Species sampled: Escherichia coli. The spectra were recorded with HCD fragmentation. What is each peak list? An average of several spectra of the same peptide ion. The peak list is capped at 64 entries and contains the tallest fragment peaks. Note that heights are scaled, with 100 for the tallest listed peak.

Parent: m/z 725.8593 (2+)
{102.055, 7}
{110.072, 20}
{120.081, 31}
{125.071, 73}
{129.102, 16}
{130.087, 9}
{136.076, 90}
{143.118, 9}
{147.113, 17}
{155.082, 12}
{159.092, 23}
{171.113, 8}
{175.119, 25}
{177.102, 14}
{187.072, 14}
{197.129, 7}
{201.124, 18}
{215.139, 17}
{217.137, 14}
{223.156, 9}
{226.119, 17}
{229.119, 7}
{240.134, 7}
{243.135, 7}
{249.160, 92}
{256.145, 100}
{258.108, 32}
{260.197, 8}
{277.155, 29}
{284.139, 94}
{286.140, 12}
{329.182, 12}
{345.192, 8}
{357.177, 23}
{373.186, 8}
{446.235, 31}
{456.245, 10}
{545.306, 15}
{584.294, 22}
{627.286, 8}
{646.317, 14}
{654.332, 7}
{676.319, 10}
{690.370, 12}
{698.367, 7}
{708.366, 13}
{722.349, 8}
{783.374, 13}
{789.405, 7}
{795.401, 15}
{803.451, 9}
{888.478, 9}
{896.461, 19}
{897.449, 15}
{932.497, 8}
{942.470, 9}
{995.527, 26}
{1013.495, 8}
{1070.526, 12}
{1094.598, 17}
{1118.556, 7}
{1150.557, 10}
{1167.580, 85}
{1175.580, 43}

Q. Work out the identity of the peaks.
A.
- 147.11: y1
- 446.24: y4
- 545.31: y5
- 708.37: y6
- 795.40: y7
- 942.47: y8
- 1070.53: y10
- 1167.58: y11
- 584.29: y11²⁺
- 284.14: b2
- 129.10: y1-H2O
- 130.09: y1-NH3
- 1150.56: y11-NH3
- 256.15: a2
- 155.08: internal-PG
- 226.12: internal-PGA
- 373.19: internal-PGAF
- 120.08: imm. F
- 136.08: imm. Y
- 159.09: imm. W

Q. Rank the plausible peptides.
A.
1. PWPGAFSYVGNQK: very high, 99%